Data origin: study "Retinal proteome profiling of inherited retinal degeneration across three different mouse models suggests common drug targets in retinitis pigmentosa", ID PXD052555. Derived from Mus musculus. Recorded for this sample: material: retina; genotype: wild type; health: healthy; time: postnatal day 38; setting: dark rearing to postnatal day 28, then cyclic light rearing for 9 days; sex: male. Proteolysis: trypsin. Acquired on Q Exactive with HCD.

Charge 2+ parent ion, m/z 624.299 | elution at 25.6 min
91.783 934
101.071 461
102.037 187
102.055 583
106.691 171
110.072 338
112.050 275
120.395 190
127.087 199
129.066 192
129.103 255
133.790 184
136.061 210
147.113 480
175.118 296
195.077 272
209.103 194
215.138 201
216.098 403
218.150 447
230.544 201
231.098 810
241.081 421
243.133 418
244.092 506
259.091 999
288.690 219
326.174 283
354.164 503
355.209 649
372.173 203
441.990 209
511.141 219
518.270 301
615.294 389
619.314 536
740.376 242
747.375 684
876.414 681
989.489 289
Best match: EELEQTYHAK, 99%
Formula: C54H82N14O20
Monoisotopic mass: 1246.5830 Da
Backbone bonds with an ion: 8 of 9
Protein match: Lamin-B1 (Lmnb1, P14733)
Taxon: Mus musculus
Precursor neutral mass: 1246.583 Da
Order not shown by the fragments: none
Matched peaks: 101.07 is Imm-Q, 102.06 is a1, 110.07 is Imm-H, 129.10 is y1-H2O, 147.11 is y1, 209.10 is int(HA), 215.14 is int(EL-CO), 218.15 is y2, 231.10 is a2, 241.08 is b2-H2O, 243.13 is int(EL), 259.09 is b2, 354.16 is b3-H2O, 355.21 is y3, 372.17 is b3, 518.27 is y4, 615.29 is p-H2O++, 619.31 is y5, 747.38 is y6, 876.41 is y7, 989.49 is y8